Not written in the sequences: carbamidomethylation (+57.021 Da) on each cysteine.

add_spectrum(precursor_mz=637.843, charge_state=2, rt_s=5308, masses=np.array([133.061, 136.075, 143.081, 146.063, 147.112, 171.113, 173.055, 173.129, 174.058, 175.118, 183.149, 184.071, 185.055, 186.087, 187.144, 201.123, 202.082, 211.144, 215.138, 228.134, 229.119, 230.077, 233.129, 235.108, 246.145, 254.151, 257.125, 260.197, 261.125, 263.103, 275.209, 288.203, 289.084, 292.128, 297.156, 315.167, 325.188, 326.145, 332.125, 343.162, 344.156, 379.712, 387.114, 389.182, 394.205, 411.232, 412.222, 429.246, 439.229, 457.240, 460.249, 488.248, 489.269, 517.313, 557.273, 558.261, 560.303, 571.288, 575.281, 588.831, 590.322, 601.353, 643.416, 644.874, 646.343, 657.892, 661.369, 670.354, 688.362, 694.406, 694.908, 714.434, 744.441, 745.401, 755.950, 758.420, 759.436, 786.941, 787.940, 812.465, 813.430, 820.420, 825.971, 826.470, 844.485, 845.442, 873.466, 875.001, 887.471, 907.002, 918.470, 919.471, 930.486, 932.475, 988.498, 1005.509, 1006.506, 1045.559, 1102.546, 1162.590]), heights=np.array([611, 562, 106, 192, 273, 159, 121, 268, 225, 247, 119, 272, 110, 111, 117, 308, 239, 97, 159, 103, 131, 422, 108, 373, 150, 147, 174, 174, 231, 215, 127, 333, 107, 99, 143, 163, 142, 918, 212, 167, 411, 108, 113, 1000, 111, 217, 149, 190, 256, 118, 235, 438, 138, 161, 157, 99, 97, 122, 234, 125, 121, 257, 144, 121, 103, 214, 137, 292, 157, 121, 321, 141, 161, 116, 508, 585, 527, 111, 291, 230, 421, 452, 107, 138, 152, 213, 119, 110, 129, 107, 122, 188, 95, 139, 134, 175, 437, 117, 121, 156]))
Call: LGVSCEIIDLR
Confidence: very likely
Runners-up: none found
Modified residues: only the fixed ones
Intensity explained: 5%
Residues the ladder does not order: L1-G2, C5-D9
Peak labels: 171.113 = b2+, 175.118 = y1+, 288.203 = y2+, 918.470 = y7+, 1005.509 = y8+

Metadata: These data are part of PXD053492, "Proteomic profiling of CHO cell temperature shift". Sample organism: Cricetulus griseus. The peptides result from digestion with trypsin. The instrument was Orbitrap Eclipse, and the fragmentation method was HCD.